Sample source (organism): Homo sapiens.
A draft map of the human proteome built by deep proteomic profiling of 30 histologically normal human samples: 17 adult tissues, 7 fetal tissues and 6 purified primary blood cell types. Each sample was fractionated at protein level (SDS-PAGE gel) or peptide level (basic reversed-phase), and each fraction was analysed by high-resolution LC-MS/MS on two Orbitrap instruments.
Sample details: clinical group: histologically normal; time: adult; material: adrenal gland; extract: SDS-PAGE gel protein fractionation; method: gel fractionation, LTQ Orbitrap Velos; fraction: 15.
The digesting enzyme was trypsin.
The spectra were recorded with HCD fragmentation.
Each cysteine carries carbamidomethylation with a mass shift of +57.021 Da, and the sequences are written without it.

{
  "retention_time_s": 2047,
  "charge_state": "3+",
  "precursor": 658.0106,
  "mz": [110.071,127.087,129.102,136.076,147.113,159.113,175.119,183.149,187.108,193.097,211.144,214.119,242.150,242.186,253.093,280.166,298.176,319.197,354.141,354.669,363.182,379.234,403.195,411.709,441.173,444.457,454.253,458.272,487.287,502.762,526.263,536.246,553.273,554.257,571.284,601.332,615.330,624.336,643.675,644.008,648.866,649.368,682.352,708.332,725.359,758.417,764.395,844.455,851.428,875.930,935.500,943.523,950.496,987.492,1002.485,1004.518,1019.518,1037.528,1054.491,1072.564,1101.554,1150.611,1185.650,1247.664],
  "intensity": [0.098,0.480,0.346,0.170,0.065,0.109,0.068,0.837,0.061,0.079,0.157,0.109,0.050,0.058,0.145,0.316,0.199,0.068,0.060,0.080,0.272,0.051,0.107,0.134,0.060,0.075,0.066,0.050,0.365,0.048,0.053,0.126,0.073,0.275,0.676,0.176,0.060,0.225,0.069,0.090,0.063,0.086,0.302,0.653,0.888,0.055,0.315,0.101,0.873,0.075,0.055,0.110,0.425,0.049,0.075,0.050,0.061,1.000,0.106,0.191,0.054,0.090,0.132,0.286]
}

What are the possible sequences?
HDTSLK(+43.01)PISVSYNPATAK [secure]

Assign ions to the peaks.
1037.528	y10
725.359	b6
851.428	y8
183.149	int. PI-CO
708.332	b6-NH3
950.496	y9
487.287	y5
129.102	y1-H2O
280.166	int. PIS-H2O
764.395	y7
1247.664	y12
554.257	b5
363.182	b6++
624.336	y12++
298.176	int. PIS
601.332	y6
136.076	imm(Y)
211.144	int. PI
253.093	b2
411.709	b7++
536.246	b5-H2O
403.195	b7-NH3++
110.071	imm(H)
1150.611	y11
354.669	b6-NH3++
319.197	y3
147.113	y1
1019.518	y10-H2O
187.108	y4-NH3++
354.141	b3
615.330	y12-H2O++
441.173	b4
935.500	b8
526.263	a5
1004.518	b9-H2O
502.762	b9-H2O++